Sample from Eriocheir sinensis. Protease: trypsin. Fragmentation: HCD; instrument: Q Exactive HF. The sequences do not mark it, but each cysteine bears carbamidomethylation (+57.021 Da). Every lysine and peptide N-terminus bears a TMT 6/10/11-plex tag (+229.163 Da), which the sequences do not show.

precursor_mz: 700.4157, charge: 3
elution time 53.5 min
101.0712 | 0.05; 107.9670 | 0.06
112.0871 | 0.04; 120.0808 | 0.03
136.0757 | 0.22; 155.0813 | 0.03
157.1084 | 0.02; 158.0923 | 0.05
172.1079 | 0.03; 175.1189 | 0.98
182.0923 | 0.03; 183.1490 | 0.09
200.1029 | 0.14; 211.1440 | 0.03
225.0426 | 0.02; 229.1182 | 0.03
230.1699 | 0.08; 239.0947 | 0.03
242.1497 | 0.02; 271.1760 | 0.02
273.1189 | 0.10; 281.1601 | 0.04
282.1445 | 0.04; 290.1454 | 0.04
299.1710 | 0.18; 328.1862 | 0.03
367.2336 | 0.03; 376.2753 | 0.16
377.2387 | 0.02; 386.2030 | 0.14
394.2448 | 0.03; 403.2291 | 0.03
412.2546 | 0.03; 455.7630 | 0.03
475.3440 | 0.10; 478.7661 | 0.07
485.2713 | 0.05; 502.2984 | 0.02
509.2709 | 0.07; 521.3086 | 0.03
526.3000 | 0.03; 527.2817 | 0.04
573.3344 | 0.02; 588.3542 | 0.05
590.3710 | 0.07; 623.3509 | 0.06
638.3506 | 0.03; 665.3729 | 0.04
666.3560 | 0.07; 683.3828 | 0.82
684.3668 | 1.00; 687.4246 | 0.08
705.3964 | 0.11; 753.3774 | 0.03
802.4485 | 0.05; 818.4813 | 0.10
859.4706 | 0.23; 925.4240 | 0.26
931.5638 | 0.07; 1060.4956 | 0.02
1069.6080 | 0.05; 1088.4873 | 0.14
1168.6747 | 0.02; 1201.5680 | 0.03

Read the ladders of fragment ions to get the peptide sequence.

From precursor m/z 700.4157 and charge 3+, the neutral mass comes to 2098.225 Da.

We read the y series from the C-terminus, starting from water plus a proton (19.018):
y1 376.2753: +357.2575 = K(+229.16)
y2 475.3440: +99.0687 = V
y3 590.3710: +115.0270 = D
y4 705.3964: +115.0254 = D
y5 818.4813: +113.0849 = L/I
y6 931.5638: +113.0825 = L/I
From the last y ion up to MH+: 1167.67 = a stretch of undetermined residues

b ions, from the N-terminus, starting at a proton (1.007):
b 588.3542: +587.3469 = a stretch of undetermined residues
b 687.4246: +99.0704 = V
b 802.4485: +115.0239 = possibly D
b 859.4706: +57.0221 = G
b 1069.6080: +210.1374 = perhaps L/I + P (order unknown)
b 1168.6747: +99.0667 = V

Together the steps give [gap 587.3469]V[gap 115.0239]G[gap 210.1374]VLLDDVK, with each open stretch written as its mass. L stands for leucine or isoleucine, which have the same mass.

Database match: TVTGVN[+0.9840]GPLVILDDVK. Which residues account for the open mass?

- [+229.1629]-TVTG: calculated 587.348, observed 587.3469
- N[+0.9840]: calculated 115.027, observed 115.0239
- PL: calculated 210.137, observed 210.1374
Whole peptide: calculated 2098.229 Da, measured 2098.225.

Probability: 99%
Assignments: 859.4706 [b7], 376.2753 [y1], 705.3964 [y4], 818.4813 [y5], 475.3440 [y2], 230.1699 [tag ion], 687.4246 [b5], 931.5638 [y6], 590.3710 [y3], 1069.6080 [b9], 802.4485 [b6], 588.3542 [b4], 1168.6747 [b10]